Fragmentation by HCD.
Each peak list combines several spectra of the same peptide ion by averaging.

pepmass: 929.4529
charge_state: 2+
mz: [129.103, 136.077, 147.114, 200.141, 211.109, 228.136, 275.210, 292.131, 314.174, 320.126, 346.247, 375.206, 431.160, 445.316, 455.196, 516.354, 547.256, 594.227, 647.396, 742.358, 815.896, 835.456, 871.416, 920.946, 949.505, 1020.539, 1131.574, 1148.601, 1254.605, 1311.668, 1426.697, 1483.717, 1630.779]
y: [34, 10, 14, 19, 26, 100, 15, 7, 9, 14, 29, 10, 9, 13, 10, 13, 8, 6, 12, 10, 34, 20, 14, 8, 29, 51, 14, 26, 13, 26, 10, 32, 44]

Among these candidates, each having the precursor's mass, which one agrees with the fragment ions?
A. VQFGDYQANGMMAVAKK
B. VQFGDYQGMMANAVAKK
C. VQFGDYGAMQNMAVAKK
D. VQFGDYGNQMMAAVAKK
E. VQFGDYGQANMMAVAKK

A = VQFGDYQANGMMAVAKK.

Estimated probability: 99%
Annotated peaks: 147.114 = y1; 275.210 = y2; 346.247 = y3; 445.316 = y4; 516.354 = y5; 647.396 = y6; 835.456 = y8; 949.505 = y9; 1020.539 = y10; 1148.601 = y11; 1311.668 = y12; 1426.697 = y13; 1483.717 = y14; 742.358 = y14^2; 1630.779 = y15; 815.896 = y15^2; 228.136 = b2; 375.206 = b3; 547.256 = b5; 129.103 = y1-H2O; 1131.574 = y11-NH3; 871.416 = y16-NH3^2; 211.109 = b2-NH3; 200.141 = a2; 920.946 = p-NH3^2; 292.131 = int YQ; 320.126 = int FGD; 136.077 = immonium Y